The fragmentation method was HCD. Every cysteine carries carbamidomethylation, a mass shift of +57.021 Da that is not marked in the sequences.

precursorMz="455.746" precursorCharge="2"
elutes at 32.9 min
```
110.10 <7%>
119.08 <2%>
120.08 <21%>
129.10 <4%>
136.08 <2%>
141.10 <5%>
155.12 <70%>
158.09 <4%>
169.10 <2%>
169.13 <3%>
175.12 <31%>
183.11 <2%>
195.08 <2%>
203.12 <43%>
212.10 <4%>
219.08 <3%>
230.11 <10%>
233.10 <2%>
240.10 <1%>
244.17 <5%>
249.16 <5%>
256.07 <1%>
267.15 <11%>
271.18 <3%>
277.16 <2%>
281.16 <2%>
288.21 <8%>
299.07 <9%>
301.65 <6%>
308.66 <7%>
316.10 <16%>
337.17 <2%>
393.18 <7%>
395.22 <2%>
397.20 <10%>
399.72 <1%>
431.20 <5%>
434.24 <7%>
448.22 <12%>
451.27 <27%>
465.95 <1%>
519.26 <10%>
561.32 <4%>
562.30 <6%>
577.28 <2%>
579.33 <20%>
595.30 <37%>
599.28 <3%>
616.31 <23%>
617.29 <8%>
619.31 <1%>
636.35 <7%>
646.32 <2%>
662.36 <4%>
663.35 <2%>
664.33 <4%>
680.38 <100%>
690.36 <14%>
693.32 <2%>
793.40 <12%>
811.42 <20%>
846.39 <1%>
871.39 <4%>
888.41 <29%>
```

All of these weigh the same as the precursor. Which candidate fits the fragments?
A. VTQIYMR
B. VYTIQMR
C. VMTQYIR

Choice C (VMTQYIR). b and y ions matched to peaks: 2 for A, 2 for B and 6 for C.

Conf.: confident, 99%
Matched peaks: 136.08 is immonium Y, 158.09 is y1-NH3, 175.12 is y1, 203.12 is a2, 212.10 is int TQ-H2O, 230.11 is int TQ, 233.10 is int MT, 249.16 is int YI-CO, 271.18 is y2-NH3, 277.16 is int YI, 288.21 is y2, 393.18 is int TQY, 397.20 is y6-H2O^2, 434.24 is y3-NH3, 451.27 is y3, 561.32 is y4-H2O, 562.30 is y4-NH3, 579.33 is y4, 662.36 is y5-H2O, 663.35 is y5-NH3, 680.38 is y5, 793.40 is y6-H2O, 811.42 is y6